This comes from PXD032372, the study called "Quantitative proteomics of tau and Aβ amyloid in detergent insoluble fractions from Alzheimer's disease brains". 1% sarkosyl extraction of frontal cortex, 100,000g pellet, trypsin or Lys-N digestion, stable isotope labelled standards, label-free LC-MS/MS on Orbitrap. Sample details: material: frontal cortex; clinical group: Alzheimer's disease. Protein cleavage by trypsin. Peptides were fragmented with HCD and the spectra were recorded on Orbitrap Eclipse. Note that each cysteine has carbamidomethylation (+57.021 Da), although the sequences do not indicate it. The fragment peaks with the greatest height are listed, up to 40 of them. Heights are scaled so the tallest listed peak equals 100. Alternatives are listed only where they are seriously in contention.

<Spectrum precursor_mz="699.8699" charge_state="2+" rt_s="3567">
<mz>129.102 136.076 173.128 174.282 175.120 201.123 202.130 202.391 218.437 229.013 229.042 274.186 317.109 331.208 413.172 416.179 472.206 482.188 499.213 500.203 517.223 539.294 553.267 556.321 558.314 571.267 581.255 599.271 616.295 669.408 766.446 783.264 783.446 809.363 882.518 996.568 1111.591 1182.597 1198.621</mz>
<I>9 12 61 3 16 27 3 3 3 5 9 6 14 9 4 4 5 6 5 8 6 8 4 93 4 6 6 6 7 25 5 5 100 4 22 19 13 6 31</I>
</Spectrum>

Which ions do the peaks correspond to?
ion	m/z
y1	175.120
y2	274.186
y3	331.208
y5	556.321
y6	669.408
y7	783.446
y8	882.518
y9	996.568
y10	1111.591
y11	1198.621
b2	201.123
b5	517.223
b6	616.295
y5-17	539.294
b5-18	499.213
b5-17	500.203
b6-17	599.271
a2	173.128
int(SDN)	317.109
int(SDNV)	416.179

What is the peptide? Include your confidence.
SLSDNVNLPQGVR
Chance of being right: 99%

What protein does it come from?
Serine/threonine-protein kinase DCLK2 (DCLK2, Q8N568), residues 109 to 121.

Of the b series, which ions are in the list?
b2, b5 and b6.

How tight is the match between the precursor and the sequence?
We calculate m/z 699.8704, so the error is -0.7 ppm.

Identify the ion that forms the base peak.
That peak, m/z 783.446, is y7: the last 7 residues (NLPQGVR), charge 1+.